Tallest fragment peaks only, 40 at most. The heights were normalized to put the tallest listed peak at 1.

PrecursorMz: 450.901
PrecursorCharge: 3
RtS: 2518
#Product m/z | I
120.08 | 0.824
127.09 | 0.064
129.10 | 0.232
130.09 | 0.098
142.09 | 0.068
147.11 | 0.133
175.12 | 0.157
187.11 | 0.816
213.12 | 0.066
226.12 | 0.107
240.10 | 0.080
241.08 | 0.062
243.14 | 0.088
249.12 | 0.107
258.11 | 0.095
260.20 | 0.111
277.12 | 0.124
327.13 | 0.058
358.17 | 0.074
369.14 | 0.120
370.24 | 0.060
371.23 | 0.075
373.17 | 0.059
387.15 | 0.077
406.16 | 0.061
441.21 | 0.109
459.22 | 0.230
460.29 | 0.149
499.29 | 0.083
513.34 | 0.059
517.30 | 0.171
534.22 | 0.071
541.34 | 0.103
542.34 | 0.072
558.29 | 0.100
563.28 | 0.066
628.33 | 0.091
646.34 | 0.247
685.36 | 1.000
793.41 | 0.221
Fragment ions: 147.11 is y1 +K, 260.20 is y2 +I, 517.30 is y4 +EQ, 646.34 is y5 +E, 793.41 is y6 +F, 243.14 is b2 +NK, 358.17 is b3 +D, 459.22 is b4 +T, 558.29 is b5 +V, 129.10 is y1-H2O, 130.09 is y1-NH3, 370.24 is y3-H2O, 371.23 is y3-NH3, 499.29 is y4-H2O, 628.33 is y5-H2O, 226.12 is b2-NH3, 441.21 is b4-H2O, 240.10 is internal EQ-H2O, 249.12 is internal FE-CO, 258.11 is internal EQ, 277.12 is internal FE, 369.14 is internal EEQ-H2O, 387.15 is internal EEQ, 406.16 is internal FEE, 534.22 is internal FEEQ, 120.08 is imm(F)
Top hit: NKDTVFEEQIK - 99%
Mods: none
Molecular formula: C59H95N15O21
Calculated mass: 1349.6827 Da
Share of listed intensity explained: 57%
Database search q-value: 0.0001
Protein match: Unconventional myosin-Va (Myo5a, Q99104)
Species: Mus musculus
Measured neutral mass: 1349.681 Da
Residues the ladder does not order: N1-K2, E8-Q9

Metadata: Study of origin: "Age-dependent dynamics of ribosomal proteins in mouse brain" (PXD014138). The sample analysed here came from Mus musculus. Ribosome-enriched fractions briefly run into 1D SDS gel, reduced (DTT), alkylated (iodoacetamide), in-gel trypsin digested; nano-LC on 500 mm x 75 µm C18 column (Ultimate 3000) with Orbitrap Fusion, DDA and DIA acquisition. Proteins were proteolysed with trypsin. For these measurements the instrument was Orbitrap Fusion.